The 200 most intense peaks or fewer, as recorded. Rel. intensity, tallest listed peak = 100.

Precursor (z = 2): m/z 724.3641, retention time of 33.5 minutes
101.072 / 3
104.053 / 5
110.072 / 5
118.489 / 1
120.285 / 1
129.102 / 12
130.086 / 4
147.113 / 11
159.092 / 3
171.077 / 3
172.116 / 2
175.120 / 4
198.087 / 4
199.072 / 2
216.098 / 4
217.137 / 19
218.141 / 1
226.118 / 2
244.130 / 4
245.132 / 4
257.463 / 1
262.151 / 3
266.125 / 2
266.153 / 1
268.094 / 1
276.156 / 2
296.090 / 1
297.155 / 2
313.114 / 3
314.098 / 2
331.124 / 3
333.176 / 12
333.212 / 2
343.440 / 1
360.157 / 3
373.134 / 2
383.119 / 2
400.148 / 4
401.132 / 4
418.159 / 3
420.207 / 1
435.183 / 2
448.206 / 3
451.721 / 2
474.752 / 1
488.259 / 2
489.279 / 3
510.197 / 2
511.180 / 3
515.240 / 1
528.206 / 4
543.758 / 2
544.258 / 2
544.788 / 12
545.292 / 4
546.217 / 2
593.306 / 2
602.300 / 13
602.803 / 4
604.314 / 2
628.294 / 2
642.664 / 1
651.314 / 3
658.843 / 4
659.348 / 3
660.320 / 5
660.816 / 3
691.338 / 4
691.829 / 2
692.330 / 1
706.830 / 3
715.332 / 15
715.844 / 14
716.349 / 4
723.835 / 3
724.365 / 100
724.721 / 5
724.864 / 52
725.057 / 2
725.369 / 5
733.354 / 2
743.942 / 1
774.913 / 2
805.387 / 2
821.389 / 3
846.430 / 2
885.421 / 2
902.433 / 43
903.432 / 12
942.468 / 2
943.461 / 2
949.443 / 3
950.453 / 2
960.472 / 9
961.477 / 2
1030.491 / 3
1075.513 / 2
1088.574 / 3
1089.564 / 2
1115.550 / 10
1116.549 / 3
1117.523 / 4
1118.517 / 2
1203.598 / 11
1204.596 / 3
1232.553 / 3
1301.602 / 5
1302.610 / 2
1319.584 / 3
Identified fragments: 104.05 immonium M | 129.10 y(1)-H2O | 130.09 y(1)-NH3 | 147.11 y(1) | 217.14 a(2) | 218.14 a(2) isotope | 244.13 int(DK) | 245.13 b(2) | 276.16 y(2) | 333.18 y(3) | 360.16 b(3) | 448.21 y(4) | 488.26 b(4) | 544.79 y(9) 2+ | 545.29 y(9) 2+ isotope | 593.31 y(10)-H2O 2+ | 602.30 b(5) | 651.31 b(11) 2+ | 658.84 y(11) 2+ | 659.35 y(11) 2+ isotope | 715.33 y(6)-H2O | 715.84 prec-NH3 2+ | 716.35 prec-NH3 2+ isotope | 724.37 prec 2+ | 724.86 prec 2+ isotope | 725.37 prec 2+ 2nd isotope | 733.35 y(6) | 846.43 y(7) | 942.47 y(8)-H2O | 960.47 y(8) | 961.48 y(8) isotope | 1088.57 y(9) | 1115.55 b(9) | 1116.55 b(9) isotope | 1203.60 y(10) | 1204.60 y(10) isotope | 1301.60 b(11) | 1302.61 b(11) isotope
Rank 1: MIDKNLREDGEK (almost certain, 99%)
Modified residues: none; Molecular formula: C59H102N18O22S; Precursor mass error: -0.0 ppm; Explained intensity: 62%; Bonds covered: 10 of 11; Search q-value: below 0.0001; Neutral mass: 1446.714 Da; Order not fixed by the main ion series: R7-E8
Probably co-isolated: QSDSQPNSDNLSR, charge 2, m/z 724.32; its peaks: 175.12 y(1) | 216.10 b(2) | 262.15 y(2) | 331.12 b(3) | 418.16 b(4) | 489.28 y(4) | 546.22 b(5) | 691.34 y(6) | 902.43 y(8) | 1030.49 y(9) | 1117.52 y(10) | 1232.55 y(11) | 1319.58 y(12)

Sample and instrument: Species listed for the study: Homo sapiens and Mus musculus. Protease used: trypsin. These spectra were measured on Q Exactive.